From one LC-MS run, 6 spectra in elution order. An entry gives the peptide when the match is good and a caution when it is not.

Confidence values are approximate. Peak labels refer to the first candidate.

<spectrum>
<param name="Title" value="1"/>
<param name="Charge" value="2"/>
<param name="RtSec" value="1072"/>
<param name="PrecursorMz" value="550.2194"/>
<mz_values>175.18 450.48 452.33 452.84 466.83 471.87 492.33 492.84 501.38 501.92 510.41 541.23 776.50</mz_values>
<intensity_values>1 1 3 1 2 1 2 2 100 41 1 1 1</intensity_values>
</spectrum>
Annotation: none
Likeliest peptide: no peptide assigned

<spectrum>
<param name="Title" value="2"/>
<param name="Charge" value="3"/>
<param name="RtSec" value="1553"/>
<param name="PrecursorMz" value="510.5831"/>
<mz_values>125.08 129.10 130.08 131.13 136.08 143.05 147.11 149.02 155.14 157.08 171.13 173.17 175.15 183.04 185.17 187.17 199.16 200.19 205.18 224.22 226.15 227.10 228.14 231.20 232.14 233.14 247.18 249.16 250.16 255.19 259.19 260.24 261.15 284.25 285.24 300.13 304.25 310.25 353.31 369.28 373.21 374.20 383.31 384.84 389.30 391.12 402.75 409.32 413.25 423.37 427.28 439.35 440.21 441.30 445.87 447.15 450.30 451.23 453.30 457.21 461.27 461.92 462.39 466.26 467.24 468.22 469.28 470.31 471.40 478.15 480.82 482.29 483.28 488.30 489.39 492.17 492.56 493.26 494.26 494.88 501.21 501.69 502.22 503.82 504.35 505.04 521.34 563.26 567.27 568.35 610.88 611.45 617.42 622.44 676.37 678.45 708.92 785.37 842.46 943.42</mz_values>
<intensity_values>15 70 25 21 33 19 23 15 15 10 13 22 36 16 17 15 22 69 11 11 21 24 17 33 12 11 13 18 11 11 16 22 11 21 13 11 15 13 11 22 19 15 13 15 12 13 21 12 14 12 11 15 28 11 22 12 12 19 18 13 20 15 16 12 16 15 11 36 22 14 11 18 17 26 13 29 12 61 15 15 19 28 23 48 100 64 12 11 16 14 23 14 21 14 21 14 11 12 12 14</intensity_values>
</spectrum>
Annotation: 136.08 is Y immonium; 171.13 is b_2; 175.15 is y_1; 200.19 is a_3; 304.25 is y_2; 373.21 is y_7 2+; 457.21 is b_10 2+; 470.31 is y_4-H2O; 488.30 is y_4; 493.26 is b_6; 494.26 is b_6 M+1; 505.04 is parent-H2O 3+; 617.42 is y_5; 622.44 is b_7; 678.45 is b_14 2+; 708.92 is y_14 2+; 785.37 is b_8; 842.46 is b_9
Likeliest peptide: IGGHGAEYGAEALER
Chance of being right: 90%
Lower-ranked matches: none
Theoretical neutral mass: 1528.7270 Da
Share of listed intensity explained: 24%

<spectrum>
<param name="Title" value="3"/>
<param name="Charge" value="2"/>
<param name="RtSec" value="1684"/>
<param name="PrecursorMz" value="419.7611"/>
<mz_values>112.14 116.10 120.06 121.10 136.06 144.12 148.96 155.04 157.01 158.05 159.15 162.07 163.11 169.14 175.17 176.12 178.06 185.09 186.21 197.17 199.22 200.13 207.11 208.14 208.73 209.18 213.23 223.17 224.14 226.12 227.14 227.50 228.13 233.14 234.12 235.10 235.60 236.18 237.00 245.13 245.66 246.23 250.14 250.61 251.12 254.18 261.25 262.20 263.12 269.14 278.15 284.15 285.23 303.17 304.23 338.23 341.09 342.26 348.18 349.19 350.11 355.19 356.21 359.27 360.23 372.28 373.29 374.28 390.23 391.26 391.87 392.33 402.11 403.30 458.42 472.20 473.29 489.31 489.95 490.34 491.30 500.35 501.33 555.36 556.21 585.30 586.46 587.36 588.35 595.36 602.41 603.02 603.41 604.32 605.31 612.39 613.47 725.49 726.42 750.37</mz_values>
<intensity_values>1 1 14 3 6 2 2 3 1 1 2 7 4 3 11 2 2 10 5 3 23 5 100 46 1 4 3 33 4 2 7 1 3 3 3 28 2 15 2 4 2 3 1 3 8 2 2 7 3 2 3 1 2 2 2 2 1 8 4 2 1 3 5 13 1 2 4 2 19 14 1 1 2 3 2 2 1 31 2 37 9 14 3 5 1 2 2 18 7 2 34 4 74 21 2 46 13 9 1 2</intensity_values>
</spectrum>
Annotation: 175.17 is y_1; 199.22 is a_2; 227.14 is b_2; 245.13 is y_2-NH3; 262.20 is y_2; 342.26 is y_3-NH3; 359.27 is y_3; 360.23 is y_3 M+1; 555.36 is y_5; 556.21 is y_5 M+1; 612.39 is y_6; 613.47 is y_6 M+1; 725.49 is y_7; 726.42 is y_7 M+1
Likeliest peptide: ILGPVPSR
Chance of being right: 90%
Lower-ranked matches: none
Theoretical neutral mass: 837.5072 Da
Share of listed intensity explained: 18%

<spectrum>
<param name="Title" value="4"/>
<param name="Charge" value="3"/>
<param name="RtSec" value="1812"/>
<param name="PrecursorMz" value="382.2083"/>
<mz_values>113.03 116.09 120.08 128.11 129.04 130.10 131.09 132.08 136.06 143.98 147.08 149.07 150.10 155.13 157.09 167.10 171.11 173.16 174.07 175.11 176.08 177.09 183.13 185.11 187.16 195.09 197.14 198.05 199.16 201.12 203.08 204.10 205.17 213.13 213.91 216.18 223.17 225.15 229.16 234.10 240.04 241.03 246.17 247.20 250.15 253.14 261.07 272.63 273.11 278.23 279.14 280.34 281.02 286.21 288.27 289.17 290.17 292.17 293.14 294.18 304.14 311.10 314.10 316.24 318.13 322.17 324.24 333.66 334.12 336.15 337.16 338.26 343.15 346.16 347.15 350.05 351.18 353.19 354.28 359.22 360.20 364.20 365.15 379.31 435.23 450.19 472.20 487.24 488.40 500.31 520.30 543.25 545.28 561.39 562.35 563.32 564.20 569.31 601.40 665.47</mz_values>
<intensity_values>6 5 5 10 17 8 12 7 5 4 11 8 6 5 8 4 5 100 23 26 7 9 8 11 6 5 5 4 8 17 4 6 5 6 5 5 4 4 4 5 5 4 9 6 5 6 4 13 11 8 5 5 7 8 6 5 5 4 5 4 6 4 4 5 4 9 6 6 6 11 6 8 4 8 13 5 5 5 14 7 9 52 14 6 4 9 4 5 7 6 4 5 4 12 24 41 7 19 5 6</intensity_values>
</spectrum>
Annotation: none
Likeliest peptide: unassigned

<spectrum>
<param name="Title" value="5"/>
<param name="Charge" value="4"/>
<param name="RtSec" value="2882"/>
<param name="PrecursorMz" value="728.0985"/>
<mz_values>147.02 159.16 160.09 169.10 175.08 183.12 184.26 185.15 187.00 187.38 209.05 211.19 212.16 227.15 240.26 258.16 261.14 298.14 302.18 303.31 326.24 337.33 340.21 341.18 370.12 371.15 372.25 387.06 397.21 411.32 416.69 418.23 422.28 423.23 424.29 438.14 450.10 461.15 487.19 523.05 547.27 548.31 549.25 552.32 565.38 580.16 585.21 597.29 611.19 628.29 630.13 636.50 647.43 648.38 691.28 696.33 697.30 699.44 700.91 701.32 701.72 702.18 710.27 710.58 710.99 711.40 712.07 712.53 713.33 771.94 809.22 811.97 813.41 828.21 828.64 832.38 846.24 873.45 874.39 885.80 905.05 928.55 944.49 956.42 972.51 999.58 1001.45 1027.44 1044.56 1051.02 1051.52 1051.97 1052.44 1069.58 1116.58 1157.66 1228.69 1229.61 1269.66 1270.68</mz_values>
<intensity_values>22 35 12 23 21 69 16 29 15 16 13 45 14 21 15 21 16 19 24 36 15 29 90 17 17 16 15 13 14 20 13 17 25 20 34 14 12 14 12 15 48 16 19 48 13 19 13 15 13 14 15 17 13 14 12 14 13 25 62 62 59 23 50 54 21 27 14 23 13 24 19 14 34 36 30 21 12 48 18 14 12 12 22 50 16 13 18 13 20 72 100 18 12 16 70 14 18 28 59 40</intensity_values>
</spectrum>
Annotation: 159.16 is W immonium; 169.10 is b_2-H2O; 175.08 is y_1; 187.00 is b_2; 240.26 is b_3-H2O; 258.16 is b_3; 303.31 is y_3; 418.23 is y_4; 547.27 is y_5; 548.31 is y_5 M+1; 597.29 is b_6; 701.32 is y_18 3+; 710.58 is y_6; 873.45 is y_7; 874.39 is y_7 M+1; 972.51 is y_8; 1051.02 is y_18 2+; 1269.66 is y_11; 1270.68 is y_11 M+1
Likeliest peptide: EGAPIEPDPPVSHWKPEAVYYEDGAR
Chance of being right: 99%
Lower-ranked matches: none
Theoretical neutral mass: 2908.3668 Da
Share of listed intensity explained: 25%

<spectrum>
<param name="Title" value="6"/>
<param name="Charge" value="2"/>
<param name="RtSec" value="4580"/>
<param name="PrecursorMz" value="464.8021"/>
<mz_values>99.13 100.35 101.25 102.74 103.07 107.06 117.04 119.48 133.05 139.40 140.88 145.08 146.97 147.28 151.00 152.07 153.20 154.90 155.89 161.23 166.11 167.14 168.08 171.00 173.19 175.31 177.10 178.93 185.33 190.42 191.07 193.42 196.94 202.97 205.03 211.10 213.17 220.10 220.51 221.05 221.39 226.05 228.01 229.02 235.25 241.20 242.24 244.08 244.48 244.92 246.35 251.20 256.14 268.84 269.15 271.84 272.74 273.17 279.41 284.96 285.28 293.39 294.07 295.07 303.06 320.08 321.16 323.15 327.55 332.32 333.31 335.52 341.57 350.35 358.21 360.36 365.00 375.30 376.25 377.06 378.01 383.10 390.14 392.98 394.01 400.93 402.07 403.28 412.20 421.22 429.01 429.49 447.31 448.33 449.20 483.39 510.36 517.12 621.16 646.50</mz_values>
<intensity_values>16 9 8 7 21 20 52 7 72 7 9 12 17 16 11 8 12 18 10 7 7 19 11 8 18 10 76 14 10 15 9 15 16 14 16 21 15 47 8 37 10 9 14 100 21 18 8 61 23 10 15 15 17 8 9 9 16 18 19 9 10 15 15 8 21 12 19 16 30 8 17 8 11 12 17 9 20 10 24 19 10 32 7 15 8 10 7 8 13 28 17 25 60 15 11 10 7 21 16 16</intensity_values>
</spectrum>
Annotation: none
Likeliest peptide: no confident match

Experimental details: The sample originates from Mus musculus. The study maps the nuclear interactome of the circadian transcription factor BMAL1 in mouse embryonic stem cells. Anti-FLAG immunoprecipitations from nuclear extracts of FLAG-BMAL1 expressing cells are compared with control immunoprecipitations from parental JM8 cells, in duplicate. Sample details: strain: embryonic stem cells; material: nuclear extract; genotype: FLAG-BMAL1 expressing; treatment: anti-FLAG immunoprecipitation; extract: anti-FLAG pull-down, on-bead tryptic digest. Digest: trypsin. Precursors were fragmented using HCD; instrument: LTQ Orbitrap. Fragments were measured at unit resolution, so match them within 0.5 m/z.